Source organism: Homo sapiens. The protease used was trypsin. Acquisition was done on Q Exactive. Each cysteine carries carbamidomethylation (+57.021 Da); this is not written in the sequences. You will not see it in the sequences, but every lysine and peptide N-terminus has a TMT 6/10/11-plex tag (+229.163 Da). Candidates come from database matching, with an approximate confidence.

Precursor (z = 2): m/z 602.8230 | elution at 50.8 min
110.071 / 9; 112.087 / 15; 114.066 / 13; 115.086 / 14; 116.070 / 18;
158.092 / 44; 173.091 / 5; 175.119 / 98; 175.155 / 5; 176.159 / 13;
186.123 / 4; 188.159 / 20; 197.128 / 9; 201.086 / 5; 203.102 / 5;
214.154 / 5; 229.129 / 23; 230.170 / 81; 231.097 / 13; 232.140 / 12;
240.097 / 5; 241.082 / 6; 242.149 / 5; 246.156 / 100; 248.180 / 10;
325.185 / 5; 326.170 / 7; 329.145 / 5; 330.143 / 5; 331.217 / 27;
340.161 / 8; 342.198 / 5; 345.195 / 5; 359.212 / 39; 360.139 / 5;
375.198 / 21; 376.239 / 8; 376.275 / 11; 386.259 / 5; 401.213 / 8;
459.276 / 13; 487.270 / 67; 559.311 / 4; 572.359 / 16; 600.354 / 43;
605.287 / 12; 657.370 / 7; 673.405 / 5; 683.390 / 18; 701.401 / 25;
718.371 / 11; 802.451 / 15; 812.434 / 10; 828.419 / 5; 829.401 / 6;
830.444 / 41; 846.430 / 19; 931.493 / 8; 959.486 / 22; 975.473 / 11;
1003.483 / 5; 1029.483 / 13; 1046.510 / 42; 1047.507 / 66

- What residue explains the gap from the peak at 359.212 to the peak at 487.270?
  Subtraction gives 128.058, which matches the residue mass of glutamine (Q) (128.059).

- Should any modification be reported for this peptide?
  Nope.

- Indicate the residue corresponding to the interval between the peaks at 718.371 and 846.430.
  Gap 128.059: glutamine (Q), residue mass 128.059.

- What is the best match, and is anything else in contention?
  EQLTEEAR
Match probability: 0.99

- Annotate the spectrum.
  immonium R-NH3 at 112.087; y1-NH3+ at 158.092; int. EA-CO at 173.091; y1+ at 175.119; int. EA at 201.086; int. TE-CO at 203.102; int. QL-CO at 214.154; y2-NH3+ at 229.129; cleaved tag at 230.170; int. TE at 231.097; int. QL at 242.149; y2+ at 246.156; a1+ at 331.217; b1+ at 359.212; int. TEE at 360.139; y3+ at 375.198; a2+ at 459.276; b2+ at 487.270; a3+ at 572.359; b3+ at 600.354; y5+ at 605.287; a4+ at 673.405; b4-H2O+ at 683.390; b4+ at 701.401; y6+ at 718.371; a5+ at 802.451; b5-H2O+ at 812.434; y7-H2O+ at 828.419; y7-NH3+ at 829.401; b5+ at 830.444; y7+ at 846.430; a6+ at 931.493; b6+ at 959.486

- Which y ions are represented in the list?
  y1, y2, y3, y5, y6 and y7.

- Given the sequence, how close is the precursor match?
  The theoretical m/z is 602.8222, which gives an error of +1.3 ppm.

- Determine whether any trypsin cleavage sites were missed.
  No, none.